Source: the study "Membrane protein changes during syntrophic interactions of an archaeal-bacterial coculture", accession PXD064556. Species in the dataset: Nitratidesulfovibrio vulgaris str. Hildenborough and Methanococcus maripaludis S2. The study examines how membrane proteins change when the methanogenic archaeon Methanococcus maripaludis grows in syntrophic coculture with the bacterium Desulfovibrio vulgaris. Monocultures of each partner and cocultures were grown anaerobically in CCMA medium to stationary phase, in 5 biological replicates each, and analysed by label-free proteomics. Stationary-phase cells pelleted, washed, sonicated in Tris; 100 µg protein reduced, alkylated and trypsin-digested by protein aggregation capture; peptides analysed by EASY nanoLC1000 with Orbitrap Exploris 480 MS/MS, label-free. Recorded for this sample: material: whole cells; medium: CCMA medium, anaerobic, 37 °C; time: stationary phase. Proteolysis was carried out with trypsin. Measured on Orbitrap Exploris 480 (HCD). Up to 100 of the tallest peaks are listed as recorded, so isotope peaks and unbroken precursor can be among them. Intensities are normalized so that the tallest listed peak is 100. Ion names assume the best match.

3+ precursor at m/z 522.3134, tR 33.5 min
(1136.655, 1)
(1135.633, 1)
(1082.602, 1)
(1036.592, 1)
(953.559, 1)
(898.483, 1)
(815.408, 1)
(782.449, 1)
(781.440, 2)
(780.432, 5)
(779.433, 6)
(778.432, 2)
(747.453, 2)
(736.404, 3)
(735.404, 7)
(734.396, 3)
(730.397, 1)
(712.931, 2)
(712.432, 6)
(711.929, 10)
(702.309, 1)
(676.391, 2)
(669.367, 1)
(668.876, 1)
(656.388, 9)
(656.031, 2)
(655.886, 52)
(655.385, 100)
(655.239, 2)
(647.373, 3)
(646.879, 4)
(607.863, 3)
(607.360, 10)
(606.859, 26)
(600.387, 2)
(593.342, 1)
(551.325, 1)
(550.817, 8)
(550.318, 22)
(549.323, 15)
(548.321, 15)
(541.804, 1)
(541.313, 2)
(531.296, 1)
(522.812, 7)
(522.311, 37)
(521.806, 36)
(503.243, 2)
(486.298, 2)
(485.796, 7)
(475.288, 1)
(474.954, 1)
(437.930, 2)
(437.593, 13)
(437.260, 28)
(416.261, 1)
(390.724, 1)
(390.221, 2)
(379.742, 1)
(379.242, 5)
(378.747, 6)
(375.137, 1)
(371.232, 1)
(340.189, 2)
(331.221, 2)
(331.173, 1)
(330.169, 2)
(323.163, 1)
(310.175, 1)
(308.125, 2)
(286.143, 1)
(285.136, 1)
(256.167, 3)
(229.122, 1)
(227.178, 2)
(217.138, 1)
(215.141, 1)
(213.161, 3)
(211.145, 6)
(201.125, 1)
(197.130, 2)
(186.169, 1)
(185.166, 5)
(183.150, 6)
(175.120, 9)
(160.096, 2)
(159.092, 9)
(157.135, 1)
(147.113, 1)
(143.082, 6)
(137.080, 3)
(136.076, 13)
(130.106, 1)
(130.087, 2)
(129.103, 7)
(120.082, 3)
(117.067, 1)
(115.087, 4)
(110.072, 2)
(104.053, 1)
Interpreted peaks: {"175.120": "y1", "416.261": "y4", "600.387": "y6", "378.747": "y7++", "485.796": "y9++", "550.318": "y10++", "606.859": "y11++", "655.385": "y12++", "437.260": "y12+++", "711.929": "y13++", "474.954": "y13+++", "747.453": "y14++", "143.082": "b2", "256.167": "b3", "953.559": "y9-NH3", "1082.602": "y10-NH3", "541.313": "y10-H2O++", "541.804": "y10-NH3++", "646.879": "y12-NH3++", "115.087": "a2", "522.311": "precursor+++", "183.150": "internal-LP-CO", "201.125": "internal-EV-CO", "211.145": "internal-LP", "229.122": "internal-EV", "340.189": "internal-PLE", "437.593": "y12+++ 13C", "437.930": "y12+++ 13C2", "475.288": "y13+++ 13C", "486.298": "y9++ 13C", "550.817": "y10++ 13C", "607.360": "y11++ 13C", "607.863": "y11++ 13C2", "655.886": "y12++ 13C", "656.388": "y12++ 13C2", "712.432": "y13++ 13C", "712.931": "y13++ 13C2"}
Best candidate: AALPLEVDRLAAAVR (secure)
PTMs: none | Formula: C69H121N21O20 | Calculated mass: 1563.9097 Da | Precursor mass error: +5.5 ppm | Precursor neutral mass: 1563.918 Da | Order taken from the database: V7-D8, L10-A11, A12-V14